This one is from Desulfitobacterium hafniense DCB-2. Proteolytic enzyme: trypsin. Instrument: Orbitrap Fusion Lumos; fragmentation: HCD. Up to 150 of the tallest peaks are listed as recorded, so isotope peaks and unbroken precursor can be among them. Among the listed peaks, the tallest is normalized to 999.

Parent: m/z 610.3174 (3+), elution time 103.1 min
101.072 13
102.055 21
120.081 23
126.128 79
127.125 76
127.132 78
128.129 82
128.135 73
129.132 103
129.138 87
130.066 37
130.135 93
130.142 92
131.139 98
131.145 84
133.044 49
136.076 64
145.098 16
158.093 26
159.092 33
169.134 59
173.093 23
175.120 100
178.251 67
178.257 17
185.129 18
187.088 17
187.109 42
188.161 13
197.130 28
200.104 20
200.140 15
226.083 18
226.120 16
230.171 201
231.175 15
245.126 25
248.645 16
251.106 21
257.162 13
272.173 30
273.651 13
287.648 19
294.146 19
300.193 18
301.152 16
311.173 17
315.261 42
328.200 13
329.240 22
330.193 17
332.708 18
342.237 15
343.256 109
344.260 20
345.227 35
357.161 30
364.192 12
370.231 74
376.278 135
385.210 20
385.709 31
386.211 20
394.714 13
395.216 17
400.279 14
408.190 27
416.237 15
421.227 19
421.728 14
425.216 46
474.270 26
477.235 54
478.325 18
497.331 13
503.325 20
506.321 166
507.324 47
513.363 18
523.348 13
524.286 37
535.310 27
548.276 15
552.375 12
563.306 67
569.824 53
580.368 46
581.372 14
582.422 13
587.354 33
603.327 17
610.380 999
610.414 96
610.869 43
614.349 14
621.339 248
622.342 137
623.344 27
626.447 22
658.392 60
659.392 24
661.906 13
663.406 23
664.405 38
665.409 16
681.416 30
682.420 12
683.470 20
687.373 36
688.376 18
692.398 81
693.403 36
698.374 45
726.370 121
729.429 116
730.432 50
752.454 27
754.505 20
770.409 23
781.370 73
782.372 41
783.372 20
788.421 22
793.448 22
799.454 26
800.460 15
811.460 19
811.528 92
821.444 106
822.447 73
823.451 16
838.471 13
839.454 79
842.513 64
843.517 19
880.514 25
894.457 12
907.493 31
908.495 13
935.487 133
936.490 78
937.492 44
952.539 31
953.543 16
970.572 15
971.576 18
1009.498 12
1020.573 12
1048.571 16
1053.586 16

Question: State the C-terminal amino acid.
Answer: Arginine, symbol R.

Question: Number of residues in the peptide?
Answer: 12 residues.

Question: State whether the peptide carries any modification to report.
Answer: Affirmative: a TMT 6/10/11-plex tag on the N-terminus and carbamidomethylation on C7.

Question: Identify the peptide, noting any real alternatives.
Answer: [TMT6plex]-LYWENLC[Carbamidomethyl]PVYSR, high, 99%

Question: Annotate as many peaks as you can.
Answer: [(102.055, "E immonium"), (126.128, "tag reporter"), (127.125, "tag reporter"), (127.132, "tag reporter"), (128.129, "tag reporter"), (128.135, "tag reporter"), (129.132, "tag reporter"), (129.138, "tag reporter"), (130.135, "tag reporter"), (130.142, "tag reporter"), (131.139, "tag reporter"), (131.145, "tag reporter"), (133.044, "C(cam) immonium"), (136.076, "Y immonium"), (158.093, "y1-NH3"), (159.092, "W immonium"), (175.120, "y1"), (230.171, "cleaved tag"), (231.175, "cleaved tag M+1"), (245.126, "y2-NH3"), (311.173, "y5++"), (315.261, "a1"), (343.256, "b1"), (344.260, "b1 M+1"), (357.161, "internal C[Carbamidomethyl]PV"), (408.190, "y3-NH3"), (425.216, "y3"), (478.325, "a2"), (506.321, "b2"), (507.324, "b2 M+1"), (524.286, "y4"), (603.327, "y5-H2O"), (621.339, "y5"), (622.342, "y5 M+1"), (623.344, "y5 M+2"), (664.405, "a3"), (665.409, "a3 M+1"), (692.398, "b3"), (693.403, "b3 M+1"), (781.370, "y6"), (782.372, "y6 M+1"), (783.372, "y6 M+2"), (793.448, "a4"), (821.444, "b4"), (822.447, "b4 M+1"), (823.451, "b4 M+2"), (894.457, "y7"), (907.493, "a5"), (908.495, "a5 M+1"), (935.487, "b5"), (936.490, "b5 M+1"), (937.492, "b5 M+2"), (1020.573, "a6"), (1048.571, "b6")]